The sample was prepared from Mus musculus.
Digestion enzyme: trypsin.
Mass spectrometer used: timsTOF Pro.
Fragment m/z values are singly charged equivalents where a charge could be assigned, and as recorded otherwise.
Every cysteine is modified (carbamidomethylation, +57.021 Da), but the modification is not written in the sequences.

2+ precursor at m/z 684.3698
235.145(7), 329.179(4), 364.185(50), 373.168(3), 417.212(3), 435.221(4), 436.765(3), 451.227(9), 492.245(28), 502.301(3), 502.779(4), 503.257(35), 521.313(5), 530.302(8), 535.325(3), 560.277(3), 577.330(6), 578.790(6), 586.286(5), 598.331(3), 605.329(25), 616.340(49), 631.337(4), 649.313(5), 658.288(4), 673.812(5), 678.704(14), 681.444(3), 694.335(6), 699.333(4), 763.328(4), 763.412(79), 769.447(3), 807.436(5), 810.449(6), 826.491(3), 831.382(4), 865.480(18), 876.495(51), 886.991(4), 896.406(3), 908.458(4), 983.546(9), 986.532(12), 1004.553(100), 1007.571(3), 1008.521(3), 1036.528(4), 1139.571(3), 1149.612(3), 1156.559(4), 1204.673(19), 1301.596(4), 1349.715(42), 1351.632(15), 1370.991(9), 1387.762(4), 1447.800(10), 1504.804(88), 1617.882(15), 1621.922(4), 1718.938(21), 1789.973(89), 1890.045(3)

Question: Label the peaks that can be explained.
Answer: {"503.257": "y5", "616.340": "y6 +L", "763.412": "y7 +F", "876.495": "y8 +I", "1004.553": "y9 +Q", "502.779": "y9++", "1204.673": "y10 +K[+72.0211]", "364.185": "b2 +YK[+72.0211]", "492.245": "b3 +Q", "605.329": "b4 +I", "865.480": "b6 +FL", "598.331": "y6-H2O", "577.330": "a4", "502.301": "internal-QIFL"}

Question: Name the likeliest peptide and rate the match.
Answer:
- YK[+72.0211]QIFLGGVDR [probable]

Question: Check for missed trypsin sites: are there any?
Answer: None present.

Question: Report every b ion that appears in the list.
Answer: b2, b3, b4 and b6.

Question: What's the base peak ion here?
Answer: m/z 1004.553 corresponds to y9, i.e. the last 9 residues (QIFLGGVDR), charge 1+.

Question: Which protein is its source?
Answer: ADP/ATP translocase 1 (Slc25a4, P48962), residues 95 to 105.